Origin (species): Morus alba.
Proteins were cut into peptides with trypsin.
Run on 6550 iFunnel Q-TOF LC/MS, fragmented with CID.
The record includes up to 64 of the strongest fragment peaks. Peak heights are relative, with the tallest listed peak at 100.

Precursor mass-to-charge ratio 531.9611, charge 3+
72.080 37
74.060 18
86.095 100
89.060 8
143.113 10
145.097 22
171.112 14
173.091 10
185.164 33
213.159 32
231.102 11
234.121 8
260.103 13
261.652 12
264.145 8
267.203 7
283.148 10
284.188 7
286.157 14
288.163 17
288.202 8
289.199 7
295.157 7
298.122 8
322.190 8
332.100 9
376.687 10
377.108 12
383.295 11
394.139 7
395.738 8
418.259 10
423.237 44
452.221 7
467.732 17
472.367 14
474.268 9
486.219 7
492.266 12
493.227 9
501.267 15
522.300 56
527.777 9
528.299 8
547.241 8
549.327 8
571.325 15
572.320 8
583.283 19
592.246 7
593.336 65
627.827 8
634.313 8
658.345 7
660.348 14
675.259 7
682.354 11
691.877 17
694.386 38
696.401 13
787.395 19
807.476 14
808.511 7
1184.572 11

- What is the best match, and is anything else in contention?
    VLVVC(cam)SEITAVTFR	high

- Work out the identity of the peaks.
  imm(V) (72.08), imm(T) (74.06), imm(L/I) (86.10), TA-CO internal (145.10), AV internal (171.11), TA internal (173.09), a2 (185.16), b2 (213.16), VC(cam) internal (260.10), y4++ (261.65), y5-H2O++ (288.16), y2 (322.19), C(cam)SE internal (377.11), y3 (423.24), y4 (522.30), b5 (571.33), y10-H2O++ (583.28), y5 (593.34), y12-H2O++ (682.35), y6 (694.39), b7 (787.40), y7 (807.48)

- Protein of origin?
  Stilbene synthase (STS2, A0A1W6GW47), residues 189 to 202 (not unique: other genes encoding it, 11).